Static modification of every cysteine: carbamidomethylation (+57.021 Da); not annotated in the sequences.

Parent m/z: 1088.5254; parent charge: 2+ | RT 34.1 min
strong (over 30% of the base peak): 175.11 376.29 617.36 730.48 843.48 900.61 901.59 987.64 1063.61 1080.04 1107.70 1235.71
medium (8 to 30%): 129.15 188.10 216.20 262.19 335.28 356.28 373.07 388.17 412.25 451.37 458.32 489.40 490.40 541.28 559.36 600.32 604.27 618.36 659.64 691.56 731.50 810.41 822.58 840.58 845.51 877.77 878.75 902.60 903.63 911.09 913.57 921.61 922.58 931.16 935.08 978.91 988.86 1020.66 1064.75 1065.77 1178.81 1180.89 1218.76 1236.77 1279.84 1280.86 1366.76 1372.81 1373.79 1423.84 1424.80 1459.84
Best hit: SDLGCALSHQSVNNIELYR
Confidence: firm, 99%
Formula: C91H146N28O32S
Mass error: -0.7 ppm
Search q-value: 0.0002
Protein match: Ketol-acid reductoisomerase (NADP(+)) (ilvC, P57655)
Location: 441-459
Precursor neutral mass: 2175.036 Da
Peak labels: {"451.37": "y3", "921.61": "y7", "1020.66": "y8", "1107.70": "y9", "1235.71": "y10", "1372.81": "y11", "1459.84": "y12", "730.48": "y12++", "822.58": "y14++", "931.16": "y16++", "987.64": "y17++", "604.27": "b6", "175.11": "a2 or y1", "922.58": "y7 iso1", "1236.77": "y10 iso1", "1373.79": "y11 iso1"}

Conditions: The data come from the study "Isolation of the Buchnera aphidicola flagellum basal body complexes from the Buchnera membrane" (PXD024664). Sample origin: Buchnera aphidicola str. APS (Acyrthosiphon pisum). Protease for the digest: trypsin. Acquisition was done on Orbitrap Fusion. Expect fragment mass errors of up to 0.5 m/z.